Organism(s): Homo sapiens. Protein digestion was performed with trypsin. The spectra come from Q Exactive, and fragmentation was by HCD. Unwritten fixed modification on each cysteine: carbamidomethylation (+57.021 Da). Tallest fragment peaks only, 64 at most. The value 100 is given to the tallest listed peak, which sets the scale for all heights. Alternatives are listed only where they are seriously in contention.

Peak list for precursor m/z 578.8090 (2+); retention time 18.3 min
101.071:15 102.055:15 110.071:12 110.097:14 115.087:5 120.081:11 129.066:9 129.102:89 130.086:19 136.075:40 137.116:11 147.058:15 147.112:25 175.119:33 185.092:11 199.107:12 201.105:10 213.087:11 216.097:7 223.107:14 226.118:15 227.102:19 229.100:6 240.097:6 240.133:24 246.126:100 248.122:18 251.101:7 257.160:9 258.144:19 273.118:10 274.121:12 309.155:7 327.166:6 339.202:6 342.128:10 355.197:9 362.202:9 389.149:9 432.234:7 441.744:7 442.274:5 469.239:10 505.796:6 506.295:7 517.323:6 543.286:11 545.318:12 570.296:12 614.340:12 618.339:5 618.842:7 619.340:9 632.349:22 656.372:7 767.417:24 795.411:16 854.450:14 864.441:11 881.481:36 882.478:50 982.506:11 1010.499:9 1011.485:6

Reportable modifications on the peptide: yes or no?
No, nothing to report.

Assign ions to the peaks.
101.07 immonium Q | 120.08 immonium F | 129.10 y(1)-18 | 130.09 y(1)-17 | 136.08 immonium Y | 147.11 y(1) | 257.16 y(2)-18 | 258.14 y(2)-17 | 362.20 y(3) | 432.23 b(4) | 517.32 a(5) | 545.32 b(5) | 570.30 p-17^2 | 614.34 b(6)-18 | 632.35 b(6) | 767.42 a(7) | 795.41 b(7) | 864.44 b(8)-18 | 982.51 a(9) | 1010.50 b(9)

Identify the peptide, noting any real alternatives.
RGAFLSYSQK [99%]

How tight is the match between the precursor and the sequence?
Referenced to the computed m/z of 578.8091, the error is -0.2 ppm.

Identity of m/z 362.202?
The peak at m/z 362.202 is y(3): the last 3 residues (SQK), charge 1+.

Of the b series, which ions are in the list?
b4, b5, b6, b7 and b9.